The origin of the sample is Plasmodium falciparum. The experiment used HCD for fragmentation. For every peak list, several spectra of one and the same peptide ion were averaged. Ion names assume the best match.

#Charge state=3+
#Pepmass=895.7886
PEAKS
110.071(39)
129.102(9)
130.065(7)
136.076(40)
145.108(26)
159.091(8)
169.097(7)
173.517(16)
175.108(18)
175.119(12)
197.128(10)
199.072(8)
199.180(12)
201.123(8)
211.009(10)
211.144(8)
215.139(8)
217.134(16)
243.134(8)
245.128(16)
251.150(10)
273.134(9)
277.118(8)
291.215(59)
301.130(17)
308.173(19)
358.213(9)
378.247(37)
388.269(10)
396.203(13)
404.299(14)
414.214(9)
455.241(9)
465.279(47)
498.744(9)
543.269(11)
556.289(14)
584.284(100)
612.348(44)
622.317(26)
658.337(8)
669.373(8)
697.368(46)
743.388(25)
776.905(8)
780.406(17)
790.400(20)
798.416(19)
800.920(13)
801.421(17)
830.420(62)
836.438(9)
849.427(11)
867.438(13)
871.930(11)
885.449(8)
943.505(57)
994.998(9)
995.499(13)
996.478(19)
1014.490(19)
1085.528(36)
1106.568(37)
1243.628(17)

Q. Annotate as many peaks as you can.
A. Imm-H = 110.071, Imm-Y = 136.076, tag ion = 145.108, internal AP = 169.097, internal IT-H2O = 197.128, internal LS = 201.123, internal IT = 215.139, internal PF-CO = 217.134, internal EI = 243.134, internal PF = 245.128, internal LH = 251.150, internal HY-CO = 273.134, internal FE = 277.118, y1 = 291.215, internal HY = 301.130, b1 = 308.173, internal PFL = 358.213, y2 = 378.247, internal LHY = 414.214, b2 = 455.241, y3 = 465.279, a3 = 556.289, b3 = 584.284, y4 = 612.348, y9++ = 622.317, internal PFLHY = 658.337, a4 = 669.373, b4 = 697.368, y5 = 743.388, b5-H2O = 780.406, b12++ = 790.400, b5 = 798.416, y12++ = 800.920, y12++ 13C = 801.421, y6 = 830.420, y13++ = 836.438, b6-H2O = 867.438, b13++ = 871.930, b6 = 885.449, y7 = 943.505, y16++ = 994.998, y16++ 13C = 995.499, b7-H2O = 996.478, b7 = 1014.490, b8 = 1085.528, y8 = 1106.568, y9 = 1243.628

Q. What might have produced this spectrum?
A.
* (itraq4)-YFEITSEAPFLHYLSMFSSK(itraq4) | 99%

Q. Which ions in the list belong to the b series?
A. b1, b2, b3, b4, b5, b6, b7, b8, b12 and b13.

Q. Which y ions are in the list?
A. y1, y2, y3, y4, y5, y6, y7, y8, y9, y12, y13 and y16.